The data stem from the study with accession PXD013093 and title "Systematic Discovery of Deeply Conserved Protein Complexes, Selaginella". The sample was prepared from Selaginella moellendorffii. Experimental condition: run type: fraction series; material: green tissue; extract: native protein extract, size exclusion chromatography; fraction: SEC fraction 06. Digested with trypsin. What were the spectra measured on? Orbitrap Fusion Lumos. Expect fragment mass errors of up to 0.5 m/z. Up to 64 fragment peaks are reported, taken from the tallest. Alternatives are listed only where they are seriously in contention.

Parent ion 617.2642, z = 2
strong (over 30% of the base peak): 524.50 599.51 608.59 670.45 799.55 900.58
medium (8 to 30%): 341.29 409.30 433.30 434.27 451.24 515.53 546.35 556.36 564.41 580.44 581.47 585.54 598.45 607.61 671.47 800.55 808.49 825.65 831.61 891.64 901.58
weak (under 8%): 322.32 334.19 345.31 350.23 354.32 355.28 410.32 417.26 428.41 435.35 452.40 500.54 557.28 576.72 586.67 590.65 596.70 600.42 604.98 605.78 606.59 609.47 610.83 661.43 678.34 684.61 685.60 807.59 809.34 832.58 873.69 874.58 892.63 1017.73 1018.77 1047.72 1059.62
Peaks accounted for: 322.32 y(2), 409.30 y(3), 556.36 y(4), 670.45 y(5), 799.55 y(6), 900.58 y(7), 1047.72 y(8), 524.50 y(8)(2+), 334.19 b(3), 435.35 b(4), 564.41 b(5), 678.34 b(6), 1059.62 b(9), 515.53 y(8)-18(2+), 417.26 b(4)-18, 546.35 b(5)-18, 661.43 b(6)-17, 808.49 b(7)-17, 608.59 precursor-18(2+), 410.32 y(3) 13C, 557.28 y(4) 13C, 671.47 y(5) 13C, 800.55 y(6) 13C, 809.34 b(7)-17 13C, 901.58 y(7) 13C
Peptide: ADFTENFSM(+15.99)R, probability 0.99
Modifications: oxidation on M9 | Bonds covered: 8 of 9 | Species: Selaginella moellendorffii | Neutral mass: 1232.514 Da